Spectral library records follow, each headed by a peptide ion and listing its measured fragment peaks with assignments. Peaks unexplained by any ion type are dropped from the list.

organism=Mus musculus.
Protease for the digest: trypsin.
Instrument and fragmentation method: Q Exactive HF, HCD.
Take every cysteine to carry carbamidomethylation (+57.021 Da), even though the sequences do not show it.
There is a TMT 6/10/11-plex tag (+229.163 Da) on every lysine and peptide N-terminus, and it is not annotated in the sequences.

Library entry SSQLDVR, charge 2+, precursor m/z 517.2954
157.108 2 y1-H2O
158.092 11 y1-NH3
175.119 44 y1
216.098 4 SQ internal
230.170 21 intact tag
256.177 2 y2-H2O
257.161 12 y2-NH3
274.187 100 y2
289.207 4 a1
317.202 6 b1
350.194 2 y6-H2O 2+
372.187 2 y3-NH3
376.239 3 a2
386.223 1 b2-H2O
404.233 7 b2
504.297 6 a3
514.282 2 b3-H2O
532.293 21 b3
617.381 3 a4
645.377 5 b4
717.388 2 y6
760.403 29 b5
Match probability: 99%